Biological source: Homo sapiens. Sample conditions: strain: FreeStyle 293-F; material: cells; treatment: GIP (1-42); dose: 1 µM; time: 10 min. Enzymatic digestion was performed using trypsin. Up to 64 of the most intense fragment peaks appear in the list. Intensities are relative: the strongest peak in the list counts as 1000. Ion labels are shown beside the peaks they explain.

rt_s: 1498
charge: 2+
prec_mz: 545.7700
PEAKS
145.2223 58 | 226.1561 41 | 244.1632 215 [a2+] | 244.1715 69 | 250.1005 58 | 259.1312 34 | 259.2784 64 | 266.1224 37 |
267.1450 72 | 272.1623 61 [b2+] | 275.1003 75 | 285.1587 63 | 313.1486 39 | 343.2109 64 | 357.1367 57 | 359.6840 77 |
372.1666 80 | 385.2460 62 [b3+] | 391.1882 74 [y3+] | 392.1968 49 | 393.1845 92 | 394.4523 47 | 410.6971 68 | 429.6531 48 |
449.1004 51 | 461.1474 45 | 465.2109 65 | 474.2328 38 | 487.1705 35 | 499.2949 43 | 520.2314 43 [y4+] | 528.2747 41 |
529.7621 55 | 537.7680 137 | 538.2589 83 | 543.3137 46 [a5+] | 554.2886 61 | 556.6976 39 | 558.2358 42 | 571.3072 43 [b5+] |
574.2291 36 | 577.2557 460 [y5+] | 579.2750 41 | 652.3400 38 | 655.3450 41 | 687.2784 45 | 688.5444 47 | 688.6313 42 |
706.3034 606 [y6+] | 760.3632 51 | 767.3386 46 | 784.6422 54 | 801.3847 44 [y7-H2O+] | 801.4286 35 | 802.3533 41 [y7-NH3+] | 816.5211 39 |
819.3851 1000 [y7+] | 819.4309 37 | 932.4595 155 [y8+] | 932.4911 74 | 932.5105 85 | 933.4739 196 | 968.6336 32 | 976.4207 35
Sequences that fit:
  [Carbamidomethyl]-TLLEGEESR (probable)
Chemical formula: C44H75N13O19 | Calculated monoisotopic mass: 1089.5302 Da | Error: -4.4 ppm | Backbone bonds with an ion: 6 of 8 | Source protein: Keratin, type II cytoskeletal 1 (KRT1, P04264) | Protein's organism: Homo sapiens | Residues the ladder does not order: E7-R9